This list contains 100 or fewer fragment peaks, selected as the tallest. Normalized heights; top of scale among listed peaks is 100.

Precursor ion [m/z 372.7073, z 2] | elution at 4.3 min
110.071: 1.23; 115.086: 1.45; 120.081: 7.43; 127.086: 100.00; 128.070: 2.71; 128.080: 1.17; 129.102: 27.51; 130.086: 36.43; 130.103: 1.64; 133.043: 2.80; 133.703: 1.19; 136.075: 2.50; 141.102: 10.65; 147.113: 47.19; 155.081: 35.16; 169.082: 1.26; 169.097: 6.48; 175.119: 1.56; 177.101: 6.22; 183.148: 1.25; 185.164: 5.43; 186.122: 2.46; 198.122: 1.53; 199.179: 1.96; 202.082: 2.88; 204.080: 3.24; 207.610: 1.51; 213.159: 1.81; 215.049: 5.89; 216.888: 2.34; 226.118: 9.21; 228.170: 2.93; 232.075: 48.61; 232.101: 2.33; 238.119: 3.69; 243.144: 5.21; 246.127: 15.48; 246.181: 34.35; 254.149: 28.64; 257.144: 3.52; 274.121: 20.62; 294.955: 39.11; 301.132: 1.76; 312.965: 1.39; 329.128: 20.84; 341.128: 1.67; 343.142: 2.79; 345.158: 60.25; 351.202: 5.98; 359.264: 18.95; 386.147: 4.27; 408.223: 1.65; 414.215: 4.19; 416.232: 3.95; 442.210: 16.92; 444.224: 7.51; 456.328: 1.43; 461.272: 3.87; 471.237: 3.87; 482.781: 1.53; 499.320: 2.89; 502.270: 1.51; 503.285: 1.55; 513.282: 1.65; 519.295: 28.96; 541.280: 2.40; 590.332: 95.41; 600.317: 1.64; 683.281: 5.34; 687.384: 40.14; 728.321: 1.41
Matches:
1. GPAC[Carbamidomethyl]LVK	99%
Mods: carbamidomethylation on C4; Bond coverage: 6 of 6; Neutral mass: 743.400 Da; Residues the ladder does not order: none
Annotated peaks:
a2	127.086
y1-H2O	129.102
y1-NH3	130.086
imm C(cam)	133.043
PA-CO internal	141.102
y1	147.113
b2	155.081
PA internal	169.097
LV-CO internal	185.164
a3	198.122
AC[Carbamidomethyl]-CO internal	204.080
LV internal	213.159
b3	226.118
y2-H2O	228.170
AC[Carbamidomethyl] internal	232.075
C[Carbamidomethyl]L-CO internal	246.127
y2	246.181
C[Carbamidomethyl]L internal	274.121
PAC[Carbamidomethyl] internal	329.128
AC[Carbamidomethyl]L internal	345.158
y3	359.264
b4	386.147
PAC[Carbamidomethyl]L internal	442.210
AC[Carbamidomethyl]LV internal	444.224
y4-NH3	502.270
y4	519.295
PAC[Carbamidomethyl]LV internal	541.280
y5	590.332
y6	687.384

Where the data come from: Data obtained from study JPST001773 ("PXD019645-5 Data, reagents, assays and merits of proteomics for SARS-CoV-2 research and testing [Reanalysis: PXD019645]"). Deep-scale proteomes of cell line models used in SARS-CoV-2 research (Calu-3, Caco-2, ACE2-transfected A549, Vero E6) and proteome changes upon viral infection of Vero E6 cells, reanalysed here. Proteins were subjected to digestion with trypsin. The experiment used Orbitrap Fusion Lumos as its mass spectrometer.